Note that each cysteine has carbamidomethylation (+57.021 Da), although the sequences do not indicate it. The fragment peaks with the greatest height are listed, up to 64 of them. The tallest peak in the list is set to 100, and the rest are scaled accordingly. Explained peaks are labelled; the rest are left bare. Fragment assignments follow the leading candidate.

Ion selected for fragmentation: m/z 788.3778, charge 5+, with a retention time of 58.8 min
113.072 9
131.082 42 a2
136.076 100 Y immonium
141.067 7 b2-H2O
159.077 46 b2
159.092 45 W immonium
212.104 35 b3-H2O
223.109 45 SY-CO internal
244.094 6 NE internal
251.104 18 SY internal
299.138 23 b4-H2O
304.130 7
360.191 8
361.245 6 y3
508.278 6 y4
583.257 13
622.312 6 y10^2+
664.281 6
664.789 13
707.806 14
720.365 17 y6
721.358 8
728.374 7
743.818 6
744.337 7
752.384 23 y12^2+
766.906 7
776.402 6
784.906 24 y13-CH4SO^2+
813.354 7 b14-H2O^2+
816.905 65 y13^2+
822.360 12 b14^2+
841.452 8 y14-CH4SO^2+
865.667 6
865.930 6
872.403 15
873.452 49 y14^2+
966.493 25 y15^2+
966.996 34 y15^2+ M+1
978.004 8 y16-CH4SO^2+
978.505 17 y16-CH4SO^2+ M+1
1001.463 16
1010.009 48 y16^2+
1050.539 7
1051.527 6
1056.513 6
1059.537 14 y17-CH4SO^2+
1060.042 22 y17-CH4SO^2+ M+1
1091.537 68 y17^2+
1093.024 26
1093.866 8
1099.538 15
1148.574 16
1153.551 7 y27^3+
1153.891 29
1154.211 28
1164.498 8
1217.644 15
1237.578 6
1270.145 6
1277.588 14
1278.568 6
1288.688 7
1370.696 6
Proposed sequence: ASASYYEQYHSLNEIYSWIEFITERHPDM[Oxidation]LTK
Assignment confidence: fairly high
Alternatives: none
Modified residues: oxidation on M29
Formula: C179H257N43O56S
Precursor mass error: +5.6 ppm
Share of listed intensity explained: 70%
Bond coverage: 13 of 31
Source protein: Carboxypeptidase B2 (CPB2, Q96IY4)
Position in protein: 115-146
Taxon: Homo sapiens
Order not shown by the fragments: A1-S2, A3-Y5, Y6-E14, F21-I22, T23-H26, P27-D28, L30-K32

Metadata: Source organism: Homo sapiens. Protein cleavage by trypsin. These are HCD spectra.